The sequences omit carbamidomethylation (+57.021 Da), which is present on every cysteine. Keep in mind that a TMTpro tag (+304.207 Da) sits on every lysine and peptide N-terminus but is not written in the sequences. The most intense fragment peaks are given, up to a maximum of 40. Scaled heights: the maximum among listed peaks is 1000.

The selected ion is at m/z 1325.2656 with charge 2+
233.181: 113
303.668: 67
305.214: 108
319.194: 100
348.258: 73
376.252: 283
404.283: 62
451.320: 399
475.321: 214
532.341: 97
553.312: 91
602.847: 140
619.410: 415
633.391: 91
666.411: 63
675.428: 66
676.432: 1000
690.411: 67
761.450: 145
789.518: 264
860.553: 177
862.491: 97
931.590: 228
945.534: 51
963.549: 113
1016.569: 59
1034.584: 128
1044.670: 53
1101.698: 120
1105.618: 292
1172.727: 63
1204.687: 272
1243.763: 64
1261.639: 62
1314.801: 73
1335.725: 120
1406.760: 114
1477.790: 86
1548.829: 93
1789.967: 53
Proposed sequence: AVGTGATTAAVMAAAGIAAIGPAK (confidence 0.99)
Modifications: only the fixed ones | Molecular formula: C104[13C]14H203N27[15N]4O34S | Calculated monoisotopic mass: 2648.5181 Da | Matched intensity: 88% | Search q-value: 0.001 | Protein's organism: Homo sapiens | Peptide ends: one end was not made by the enzyme
Interpreted peaks: {"intact tag": 305.214, "a1+": 348.258, "b1+": 376.252, "y1+": 451.320, "b2+": 475.321, "b3+": 532.341, "y3+": 619.410, "b4+": 633.391, "y4+": 676.432, "b5+": 690.411, "b6+": 761.450, "y5+": 789.518, "y6+": 860.553, "b7+": 862.491, "y7+": 931.590, "b8-H2O+": 945.534, "b8+": 963.549, "b9-H2O+": 1016.569, "b9+": 1034.584, "y8+": 1044.670, "y9+": 1101.698, "b10+": 1105.618, "y10+": 1172.727, "b11+": 1204.687, "y11+": 1243.763, "y12+": 1314.801, "b12+": 1335.725, "b13+": 1406.760, "b14+": 1477.790, "b15+": 1548.829, "b18+": 1789.967}

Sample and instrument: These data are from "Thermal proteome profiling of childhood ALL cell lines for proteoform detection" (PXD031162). The sample material stems from Homo sapiens. The sample: material: cells; health: childhood B cell precursor acute lymphoblastic leukemia; extract: soluble protein after heat treatment; fraction: 56. Digestion of the proteins employed trypsin. Peptides were fragmented with HCD and the spectra were recorded on Q Exactive HF.